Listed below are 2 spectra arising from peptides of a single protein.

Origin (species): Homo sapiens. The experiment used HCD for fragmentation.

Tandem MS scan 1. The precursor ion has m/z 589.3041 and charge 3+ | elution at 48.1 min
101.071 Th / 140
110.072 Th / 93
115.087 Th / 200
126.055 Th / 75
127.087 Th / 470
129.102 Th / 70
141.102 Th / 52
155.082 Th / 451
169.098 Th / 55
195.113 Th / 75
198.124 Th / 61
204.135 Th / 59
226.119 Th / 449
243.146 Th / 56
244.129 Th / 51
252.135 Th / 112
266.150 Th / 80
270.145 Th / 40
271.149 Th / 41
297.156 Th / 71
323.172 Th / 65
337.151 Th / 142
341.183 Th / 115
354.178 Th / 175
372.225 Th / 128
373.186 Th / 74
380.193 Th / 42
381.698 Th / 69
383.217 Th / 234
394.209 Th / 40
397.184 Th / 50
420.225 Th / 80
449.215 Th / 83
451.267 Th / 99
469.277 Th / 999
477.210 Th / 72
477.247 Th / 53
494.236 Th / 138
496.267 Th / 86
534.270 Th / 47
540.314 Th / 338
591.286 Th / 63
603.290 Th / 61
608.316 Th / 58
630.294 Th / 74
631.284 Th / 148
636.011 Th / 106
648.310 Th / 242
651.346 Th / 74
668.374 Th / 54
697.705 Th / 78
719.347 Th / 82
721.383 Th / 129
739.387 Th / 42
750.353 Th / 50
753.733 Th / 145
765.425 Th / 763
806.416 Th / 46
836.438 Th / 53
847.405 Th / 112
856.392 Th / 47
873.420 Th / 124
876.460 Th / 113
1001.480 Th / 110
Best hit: GPPPAGGNPQQPQAPPAGK (secure)
Annotated peaks: {"immonium Q": 101.071, "a2": 127.087, "y1-H2O": 129.102, "internal-PA-CO": 141.102, "b2": 155.082, "internal-PA": 169.098, "internal-PP": 195.113, "internal-PQ-CO": 198.124, "y2": 204.135, "internal-PQ": 226.119, "b3": 252.135, "internal-PPA": 266.150, "internal-PQA": 297.156, "internal-PPAG": 323.172, "internal-PQQ": 354.178, "y4": 372.225, "internal-PPAGG": 380.193, "y8^2": 383.217, "internal-PQAP": 394.209, "internal-GNPQ": 397.184, "b5": 420.225, "y5": 469.277, "b6": 477.247, "internal-PPAGGN": 494.236, "b7": 534.270, "y6": 540.314, "y12-NH3^2": 608.316, "b8-H2O": 630.294, "b8-NH3": 631.284, "b8": 648.310, "y7-NH3": 651.346, "y7": 668.374, "y8": 765.425, "y17^2": 806.416, "b10-NH3": 856.392, "b10": 873.420, "y9-NH3": 876.460, "b11": 1001.480}

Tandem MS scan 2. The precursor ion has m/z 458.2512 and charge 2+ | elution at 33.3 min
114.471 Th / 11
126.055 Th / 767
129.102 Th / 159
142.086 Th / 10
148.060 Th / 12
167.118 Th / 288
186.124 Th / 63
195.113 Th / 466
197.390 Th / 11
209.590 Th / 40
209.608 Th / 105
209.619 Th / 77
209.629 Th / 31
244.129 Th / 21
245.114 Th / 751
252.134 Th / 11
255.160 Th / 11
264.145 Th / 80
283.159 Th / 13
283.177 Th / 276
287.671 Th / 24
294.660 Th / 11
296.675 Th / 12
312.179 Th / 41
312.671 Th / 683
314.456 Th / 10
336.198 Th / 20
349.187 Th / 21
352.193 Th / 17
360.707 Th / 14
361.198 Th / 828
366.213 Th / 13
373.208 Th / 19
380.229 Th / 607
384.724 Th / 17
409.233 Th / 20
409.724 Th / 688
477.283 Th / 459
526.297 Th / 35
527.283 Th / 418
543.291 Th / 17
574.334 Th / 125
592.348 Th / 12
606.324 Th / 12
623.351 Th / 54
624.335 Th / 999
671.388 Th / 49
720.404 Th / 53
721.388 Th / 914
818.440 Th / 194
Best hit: PPPPPGKPE (secure)
Annotated peaks: {"y1": 148.060, "a2": 167.118, "internal-GK": 186.124, "b2": 195.113, "y2": 245.114, "internal-PPG": 252.134, "y5^2": 264.145, "internal-PGK": 283.177, "y6^2": 312.671, "b7^2": 336.198, "internal-PPPG": 349.187, "y7-H2O^2": 352.193, "y7^2": 361.198, "y3": 373.208, "internal-PPGK": 380.229, "b8^2": 384.724, "y8^2": 409.724, "internal-PPPGK": 477.283, "y5": 527.283, "b6": 543.291, "internal-PPPPGK": 574.334, "y6-H2O": 606.324, "y6": 624.335, "b7": 671.388, "y7": 721.388, "y8": 818.440}

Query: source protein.
Basic salivary proline-rich protein 4 (PRB4, P10163).

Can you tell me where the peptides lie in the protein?
PPPPPGKPE (71-79), GPPPAGGNPQQPQAPPAGK (268-286).

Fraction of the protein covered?
That is 28 of 310 residues, so 9%.